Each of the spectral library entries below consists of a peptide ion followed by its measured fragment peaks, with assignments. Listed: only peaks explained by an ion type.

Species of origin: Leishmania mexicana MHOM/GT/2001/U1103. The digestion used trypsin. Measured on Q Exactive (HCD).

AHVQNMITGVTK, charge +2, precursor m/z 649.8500
181.108 21 a2
201.123 3 VT internal
209.103 100 b2
209.139 8 HV-CO internal
228.134 4 VQ internal
230.149 7 y2-H2O
237.134 4 HV internal
243.108 4 QN internal
246.091 3 NM internal
248.160 22 y2
258.144 4 TGV internal
290.162 5 b3-H2O
308.172 27 b3
342.177 8 VQN internal
347.226 2 y3
374.148 6 QNM internal
404.251 11 y4
436.230 3 b4
460.222 1 NMIT internal
473.216 3 VQNM internal
487.230 1 QNMI internal
505.299 19 y5
533.246 1 b5-NH3
550.276 6 b5
618.381 6 y6
653.322 1 a6
664.286 3 b6-NH3
681.313 14 b6
749.417 4 y7
794.396 4 b7
863.459 6 y8
934.458 3 b9-H2O
935.450 1 b9-NH3
952.476 5 b9
973.508 1 y9-H2O
974.503 6 y9-NH3
991.521 9 y9
1034.514 1 b10-NH3
1073.573 1 y10-NH3
1090.595 12 y10
Probability correct: 0.99

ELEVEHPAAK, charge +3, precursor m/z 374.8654
200.138 4 y2-H2O
201.123 37 y2-NH3
211.107 3 EV-H2O internal
215.139 25 a2
218.150 34 y2
225.123 9 b2-H2O
229.117 6 EV internal
235.118 10 HP internal
239.113 3 EH-CO internal
240.134 19 PAA internal
243.133 2 b2
249.099 23 EH-H2O internal
262.152 15 y5 2+
267.109 22 EH internal
289.187 17 y3
306.157 3 HPA internal
366.178 9 VEH internal
377.195 4 HPAA internal
386.240 100 y4
431.724 8 y8-H2O 2+
435.199 3 EHPA internal
523.295 10 y5
634.333 3 y6-H2O
652.340 14 y6
Probability correct: 0.99

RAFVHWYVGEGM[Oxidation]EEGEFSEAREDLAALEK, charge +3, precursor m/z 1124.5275
258.144 73 y2-H2O
276.155 41 y2
375.212 14 b3
389.239 39 y3
399.213 35 b6 2+
446.287 20 a4
460.275 25 y4
474.284 36 b4
480.744 31 b7 2+
530.281 13 b8 2+
531.315 12 y5
583.349 28 a5
594.313 14 b5-NH3
611.342 100 b5
644.399 19 y6
651.822 14 b11 2+
769.428 21 a6
797.421 42 b6
932.485 23 a7
960.486 33 b7
1031.551 28 a8
1059.555 33 b8
1116.586 13 b9
1217.617 15 a10
1245.620 38 b10
1302.635 14 b11
1331.675 23 y12
1364.589 18 b23 2+
1492.162 12 b26 2+
1643.759 14 b14-CH4SO
1664.815 20 y15
Probability correct: 0.99